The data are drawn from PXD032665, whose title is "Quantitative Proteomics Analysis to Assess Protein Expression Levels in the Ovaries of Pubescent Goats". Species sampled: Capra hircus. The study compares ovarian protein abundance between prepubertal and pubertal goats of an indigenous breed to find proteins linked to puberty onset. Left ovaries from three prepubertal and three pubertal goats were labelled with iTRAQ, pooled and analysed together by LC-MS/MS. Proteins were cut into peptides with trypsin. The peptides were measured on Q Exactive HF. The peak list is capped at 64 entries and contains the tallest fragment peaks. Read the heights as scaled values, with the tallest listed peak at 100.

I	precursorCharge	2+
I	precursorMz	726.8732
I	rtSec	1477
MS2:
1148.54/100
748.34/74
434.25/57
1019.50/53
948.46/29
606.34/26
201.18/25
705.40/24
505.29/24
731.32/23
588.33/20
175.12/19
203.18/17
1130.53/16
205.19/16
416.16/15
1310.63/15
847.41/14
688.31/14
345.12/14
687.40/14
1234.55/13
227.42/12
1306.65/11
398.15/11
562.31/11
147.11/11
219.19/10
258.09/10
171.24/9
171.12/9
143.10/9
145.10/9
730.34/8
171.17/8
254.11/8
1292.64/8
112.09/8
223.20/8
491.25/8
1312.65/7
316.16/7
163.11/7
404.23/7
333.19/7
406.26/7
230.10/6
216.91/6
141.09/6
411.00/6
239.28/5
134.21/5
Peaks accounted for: 175.12 -> y1 +R, 333.19 -> y3 +TG, 404.23 -> y4 +A, 491.25 -> y5 +S, 748.34 -> y7 +PC[Carbamidomethyl], 847.41 -> y8 +V, 948.46 -> y9 +T, 1019.50 -> y10 +A, 434.25 -> b1 +[iTRAQ8plex]-E, 505.29 -> b2 +A, 606.34 -> b3 +T, 705.40 -> b4 +V, 316.16 -> y3-NH3, 730.34 -> y7-H2O, 731.32 -> y7-NH3, 588.33 -> b3-H2O, 687.40 -> b4-H2O, 406.26 -> a1, 230.10 -> internal-PC[Carbamidomethyl]-CO, 258.09 -> internal-PC[Carbamidomethyl], 345.12 -> internal-PC[Carbamidomethyl]S, 416.16 -> internal-PC[Carbamidomethyl]SA, 112.09 -> Imm-R-NH3
Candidate sequences:
1. [iTRAQ8plex]-EATVPC[Carbamidomethyl]SATGR: 0.99
Chemical formula: C52[13C]7H101N18[15N]O21S
Calculated mass: 1451.7345 Da
Share of listed intensity explained: 55%
Order not fixed by the main ion series: P5-C6, T9-G10